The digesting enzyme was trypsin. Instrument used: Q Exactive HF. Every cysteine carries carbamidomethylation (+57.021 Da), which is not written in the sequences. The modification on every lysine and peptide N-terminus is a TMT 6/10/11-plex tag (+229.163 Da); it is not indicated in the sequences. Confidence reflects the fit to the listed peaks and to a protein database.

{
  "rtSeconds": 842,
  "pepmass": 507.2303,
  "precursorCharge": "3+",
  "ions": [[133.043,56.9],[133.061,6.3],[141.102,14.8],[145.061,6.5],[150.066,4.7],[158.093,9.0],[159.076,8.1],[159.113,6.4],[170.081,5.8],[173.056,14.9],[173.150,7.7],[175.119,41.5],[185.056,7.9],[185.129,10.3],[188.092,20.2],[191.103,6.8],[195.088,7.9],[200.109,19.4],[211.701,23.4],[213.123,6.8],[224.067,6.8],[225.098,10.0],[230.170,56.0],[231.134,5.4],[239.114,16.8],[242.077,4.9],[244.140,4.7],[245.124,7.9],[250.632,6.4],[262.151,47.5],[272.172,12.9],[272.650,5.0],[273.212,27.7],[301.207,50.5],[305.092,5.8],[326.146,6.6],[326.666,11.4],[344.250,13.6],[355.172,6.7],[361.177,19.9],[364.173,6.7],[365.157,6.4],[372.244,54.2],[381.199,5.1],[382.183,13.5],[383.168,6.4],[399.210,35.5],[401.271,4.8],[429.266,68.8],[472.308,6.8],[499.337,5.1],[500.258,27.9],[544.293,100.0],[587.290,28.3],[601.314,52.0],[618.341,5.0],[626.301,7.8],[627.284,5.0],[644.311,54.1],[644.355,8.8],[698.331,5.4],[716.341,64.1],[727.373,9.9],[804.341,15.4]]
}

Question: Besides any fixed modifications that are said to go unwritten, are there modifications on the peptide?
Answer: Modifications to report: none.

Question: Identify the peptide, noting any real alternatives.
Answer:
1) AAGDGDCGSTHSR [secure]

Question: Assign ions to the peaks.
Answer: b4 = 544.293; b3 = 429.266; b6 = 716.341; Imm-C(cam) = 133.043; whole tag = 230.170; b2 = 372.244; y6 = 644.311; b5 = 601.314; b1 = 301.207; y2 = 262.151; y1 = 175.119; y3 = 399.210; y5 = 587.290; y4 = 500.258; a1 = 273.212; y3^2 = 200.109; internal TH = 239.114; y7 = 804.341; internal GD = 173.056; a2 = 344.250; y3-NH3 = 382.183; internal HS = 225.098; y1-NH3 = 158.093; y2-NH3 = 245.124; y6-H2O = 626.301; y3-H2O^2 = 191.103; internal STH = 326.146; internal GS = 145.061; internal GSTH = 383.168; y4^2 = 250.632; internal CGS = 305.092; b6-H2O = 698.331; y3-H2O = 381.199; y6-NH3 = 627.284; a3 = 401.271; y2-H2O = 244.140

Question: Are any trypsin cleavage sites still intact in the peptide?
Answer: None were missed.

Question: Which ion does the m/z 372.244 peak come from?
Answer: That peak, m/z 372.244, is b2: the first 2 residues (AA), charge 1+.

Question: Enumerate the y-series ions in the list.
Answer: y1, y2, y3, y4, y5, y6 and y7.